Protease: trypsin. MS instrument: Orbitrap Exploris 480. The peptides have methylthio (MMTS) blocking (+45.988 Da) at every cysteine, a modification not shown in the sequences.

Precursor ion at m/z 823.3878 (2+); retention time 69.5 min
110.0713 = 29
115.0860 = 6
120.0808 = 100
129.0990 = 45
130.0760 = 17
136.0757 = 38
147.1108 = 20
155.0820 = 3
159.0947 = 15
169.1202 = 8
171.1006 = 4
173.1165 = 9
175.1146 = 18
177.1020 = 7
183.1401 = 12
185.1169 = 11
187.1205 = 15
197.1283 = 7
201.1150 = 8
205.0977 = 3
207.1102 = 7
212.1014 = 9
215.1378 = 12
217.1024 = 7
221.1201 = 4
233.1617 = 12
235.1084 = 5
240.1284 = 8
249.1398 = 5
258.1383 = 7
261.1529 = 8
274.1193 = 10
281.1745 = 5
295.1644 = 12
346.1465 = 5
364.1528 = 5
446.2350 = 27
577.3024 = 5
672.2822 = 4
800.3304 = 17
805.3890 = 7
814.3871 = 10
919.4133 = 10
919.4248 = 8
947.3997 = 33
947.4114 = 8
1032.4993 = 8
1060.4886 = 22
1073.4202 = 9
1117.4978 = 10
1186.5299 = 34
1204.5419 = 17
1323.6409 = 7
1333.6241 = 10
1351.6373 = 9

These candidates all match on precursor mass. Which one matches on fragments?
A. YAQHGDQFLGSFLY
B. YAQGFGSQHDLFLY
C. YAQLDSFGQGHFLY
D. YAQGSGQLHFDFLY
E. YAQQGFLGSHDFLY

A; YAQHGDQFLGSFLY. Matched ions (b and y): 8 for A, 3 for B, 3 for C, 4 for D and 3 for E.

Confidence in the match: 0.99
Matched peaks: 120.08 = imm. F, 136.08 = imm. Y, 1186.53 = b11-H2O, 947.40 = b8, 110.07 = imm. H, 1060.49 = b9, 1204.54 = b11, 800.33 = b7, 295.16 = y2, 1117.50 = b10, 814.39 = p-H2O^2+, 207.11 = a2, 235.11 = b2, 346.15 = b3-NH3, 672.28 = b6